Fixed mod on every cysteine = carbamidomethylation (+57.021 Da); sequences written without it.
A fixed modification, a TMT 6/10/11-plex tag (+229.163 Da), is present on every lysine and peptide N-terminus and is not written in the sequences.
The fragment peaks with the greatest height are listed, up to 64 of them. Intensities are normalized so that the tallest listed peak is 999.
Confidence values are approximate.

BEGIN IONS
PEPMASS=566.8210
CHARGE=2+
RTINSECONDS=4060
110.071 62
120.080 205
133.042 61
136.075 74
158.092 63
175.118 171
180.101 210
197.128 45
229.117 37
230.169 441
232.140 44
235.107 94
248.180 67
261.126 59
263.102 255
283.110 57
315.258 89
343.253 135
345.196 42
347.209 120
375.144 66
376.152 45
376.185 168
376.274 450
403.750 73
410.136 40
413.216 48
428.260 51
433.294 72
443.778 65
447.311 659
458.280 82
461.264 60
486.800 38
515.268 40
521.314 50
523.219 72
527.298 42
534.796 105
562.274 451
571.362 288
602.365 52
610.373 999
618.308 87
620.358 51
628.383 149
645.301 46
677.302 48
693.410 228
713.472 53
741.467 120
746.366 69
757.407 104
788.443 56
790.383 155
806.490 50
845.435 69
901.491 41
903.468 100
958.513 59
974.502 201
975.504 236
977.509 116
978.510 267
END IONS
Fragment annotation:
- 133.042: immonium C(cam)
- 158.092: y1-NH3
- 175.118: y1
- 230.169: cleaved tag
- 232.140: y2
- 315.258: a1
- 343.253: b1
- 375.144: y3-NH3
- 562.274: y5
- 571.362: b3
- 610.373: b4-H2O
- 628.383: b4
- 677.302: y6
- 713.472: a5
- 741.467: b5
- 790.383: y7
- 901.491: b6
- 958.513: b7
Proposed peptide: IIDGICGR (confidence 0.99)
Mods: only the fixed ones
Calculated monoisotopic mass: 1131.6273 Da
Error: +0.1 ppm
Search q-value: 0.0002
From protein: COMM domain containing 8 (COMMD8, A0ABI7Y6N5)
Location: 40-47
Species: Felis catus
Residues the ladder does not order: none

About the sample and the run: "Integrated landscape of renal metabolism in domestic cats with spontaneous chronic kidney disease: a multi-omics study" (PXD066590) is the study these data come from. Sample from Felis catus. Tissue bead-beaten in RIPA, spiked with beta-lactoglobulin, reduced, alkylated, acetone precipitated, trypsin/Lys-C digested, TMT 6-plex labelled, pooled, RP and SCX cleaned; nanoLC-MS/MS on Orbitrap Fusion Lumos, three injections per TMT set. The proteins underwent trypsin digestion. MS instrument: Orbitrap Fusion Lumos.